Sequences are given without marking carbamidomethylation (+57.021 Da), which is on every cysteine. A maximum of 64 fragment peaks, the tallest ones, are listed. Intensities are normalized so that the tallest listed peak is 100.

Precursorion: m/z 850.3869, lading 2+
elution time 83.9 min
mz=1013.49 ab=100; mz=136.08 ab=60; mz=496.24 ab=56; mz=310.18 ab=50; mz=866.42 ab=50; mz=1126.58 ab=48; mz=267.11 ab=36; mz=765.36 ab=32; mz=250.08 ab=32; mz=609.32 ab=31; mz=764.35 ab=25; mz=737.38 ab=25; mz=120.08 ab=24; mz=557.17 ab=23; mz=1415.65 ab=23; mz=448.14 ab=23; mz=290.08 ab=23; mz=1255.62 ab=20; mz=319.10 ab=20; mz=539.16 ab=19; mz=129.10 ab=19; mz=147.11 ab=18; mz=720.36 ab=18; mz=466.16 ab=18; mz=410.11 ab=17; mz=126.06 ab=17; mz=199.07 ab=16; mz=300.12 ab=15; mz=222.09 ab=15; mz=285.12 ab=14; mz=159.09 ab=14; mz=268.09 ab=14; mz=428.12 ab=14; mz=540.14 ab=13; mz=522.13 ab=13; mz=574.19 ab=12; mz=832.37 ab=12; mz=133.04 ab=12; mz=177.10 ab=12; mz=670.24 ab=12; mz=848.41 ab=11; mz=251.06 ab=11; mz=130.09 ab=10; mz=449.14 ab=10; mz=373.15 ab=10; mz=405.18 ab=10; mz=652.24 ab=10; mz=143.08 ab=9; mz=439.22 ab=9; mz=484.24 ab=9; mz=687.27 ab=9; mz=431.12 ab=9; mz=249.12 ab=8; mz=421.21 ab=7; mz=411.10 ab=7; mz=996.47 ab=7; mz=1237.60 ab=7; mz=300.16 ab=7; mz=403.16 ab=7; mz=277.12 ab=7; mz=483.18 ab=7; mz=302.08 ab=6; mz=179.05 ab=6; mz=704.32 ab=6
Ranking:
1. (+42.01)-QNCELFEQLGEYK, tentative
Observed mass: 1698.759 Da
Labelled peaks:
1013.49 y8
136.08 immonium Y
496.24 y4
310.18 y2
866.42 y7
1126.58 y9
267.11 b2-H2O
765.36 y12^2+
609.32 y5
737.38 y6
120.08 immonium F
557.17 b4-NH3
1415.65 y11
290.08 internal CE
1255.62 y10
129.10 y1-H2O
147.11 y1
720.36 y6-NH3
285.12 b2
268.09 b2-NH3
428.12 b3-NH3
574.19 b4
133.04 immonium C(cam)
670.24 b5-NH3
848.41 y7-H2O
130.09 y1-NH3
405.18 internal FEQ
143.08 a1
439.22 y3
687.27 b5
249.12 internal FE-CO
421.21 y3-H2O
996.47 y8-NH3
1237.60 y10-H2O
300.16 internal LGE
403.16 internal CEL
277.12 internal FE

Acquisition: The biological source of the sample is Homo sapiens. Conditions of this sample: material: wound fluid; clinical group: fingertip amputation wound; treatment: silicone finger cap. The proteins were cleaved with trypsin. The spectra were recorded on Q Exactive HF.